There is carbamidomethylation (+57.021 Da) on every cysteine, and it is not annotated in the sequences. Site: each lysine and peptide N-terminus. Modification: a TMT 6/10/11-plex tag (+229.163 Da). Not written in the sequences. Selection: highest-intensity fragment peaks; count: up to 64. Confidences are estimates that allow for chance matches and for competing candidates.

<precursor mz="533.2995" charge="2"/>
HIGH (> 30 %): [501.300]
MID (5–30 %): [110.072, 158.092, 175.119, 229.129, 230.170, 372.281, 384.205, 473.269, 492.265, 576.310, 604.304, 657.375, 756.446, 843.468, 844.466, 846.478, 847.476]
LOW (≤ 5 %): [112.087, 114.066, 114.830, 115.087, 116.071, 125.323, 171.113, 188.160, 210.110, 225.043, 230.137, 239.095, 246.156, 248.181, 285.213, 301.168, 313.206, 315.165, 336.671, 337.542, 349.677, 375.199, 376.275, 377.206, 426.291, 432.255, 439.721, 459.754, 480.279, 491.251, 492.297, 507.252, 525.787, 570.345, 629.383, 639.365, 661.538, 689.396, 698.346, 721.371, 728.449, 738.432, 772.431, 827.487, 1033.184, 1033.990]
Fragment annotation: y1 175.12, y2 246.16, y4 432.26, y6 576.31, y7 689.40, b1 377.21, b5 721.37, y1-17 158.09, y2-17 229.13, b2-64 426.29, b4-64 570.35, b5-64 657.38, b6-64 756.45, b7-64 827.49, parent-64^2 501.30, imm R-17 112.09, cleaved tag 230.17
Proposed peptide: M(ox)IGSSVAR
P(correct): 0.99
Error: -0.6 ppm
Matched intensity: 52%
Cleavages seen: 6 of 7
Species: Mus musculus
Precursor neutral mass: 1064.584 Da

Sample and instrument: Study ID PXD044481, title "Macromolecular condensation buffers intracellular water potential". Biological source: Mus musculus. For digestion, trypsin was used. Fragmentation by HCD; spectra measured on Q Exactive.